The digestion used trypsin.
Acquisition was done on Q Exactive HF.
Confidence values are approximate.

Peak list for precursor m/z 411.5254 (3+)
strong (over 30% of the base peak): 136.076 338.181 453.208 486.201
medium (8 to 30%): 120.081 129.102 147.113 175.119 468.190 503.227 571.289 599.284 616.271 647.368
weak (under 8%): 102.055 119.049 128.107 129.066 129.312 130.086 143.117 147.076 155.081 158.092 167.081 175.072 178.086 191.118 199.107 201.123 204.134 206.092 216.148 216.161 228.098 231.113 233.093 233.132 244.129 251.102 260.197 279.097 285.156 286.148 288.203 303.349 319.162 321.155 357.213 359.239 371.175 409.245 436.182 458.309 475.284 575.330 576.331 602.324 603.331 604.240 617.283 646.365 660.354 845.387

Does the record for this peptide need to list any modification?
Nope.

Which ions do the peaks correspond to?
175.119: y1
338.181: y2
453.208: y3
616.271: y4
158.092: y1-NH3
321.155: y2-NH3
436.182: y3-NH3
371.175: b3-H2O
486.201: b4-H2O
599.284: b5-H2O
102.055: a1
233.093: a2
244.129: int. KD
251.102: int. YD-CO
279.097: int. YD
357.213: int. KDI
136.076: Imm-Y

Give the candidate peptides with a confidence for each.
EMKDIYDYR
Probability: 98%